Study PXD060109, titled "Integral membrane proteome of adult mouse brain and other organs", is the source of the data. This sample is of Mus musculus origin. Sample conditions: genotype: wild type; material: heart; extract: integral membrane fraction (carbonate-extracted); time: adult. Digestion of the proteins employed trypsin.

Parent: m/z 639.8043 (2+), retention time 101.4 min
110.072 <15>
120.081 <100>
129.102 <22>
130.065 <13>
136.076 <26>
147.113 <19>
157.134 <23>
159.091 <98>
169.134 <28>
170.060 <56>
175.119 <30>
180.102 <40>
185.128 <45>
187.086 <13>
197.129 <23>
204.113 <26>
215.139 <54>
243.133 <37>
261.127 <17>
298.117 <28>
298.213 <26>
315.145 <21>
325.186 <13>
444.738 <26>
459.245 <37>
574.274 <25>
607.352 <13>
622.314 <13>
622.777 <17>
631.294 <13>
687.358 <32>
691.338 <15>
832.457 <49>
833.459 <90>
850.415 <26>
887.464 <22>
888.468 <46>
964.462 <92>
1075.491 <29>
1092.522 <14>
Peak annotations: 175.119 is y1, 459.245 is y3, 574.274 is y4, 687.358 is y5, 850.415 is y6, 964.462 is y7, 1092.522 is y8, 315.145 is b2, 1075.491 is y8-17, 298.117 is b2-17, 631.294 is parent-17^2+, 110.072 is Imm-H, 120.081 is Imm-F, 136.076 is Imm-Y, 159.091 is Imm-W
Sequence: WQNYLDFHR
ID confidence: confident, 99%
Other possibilities: none in contention
Calculated monoisotopic mass: 1277.5942 Da
Cleavages seen: 7 of 8
Taxon: Mus musculus
Observed mass: 1277.594 Da
Residues the ladder does not order: F7-H8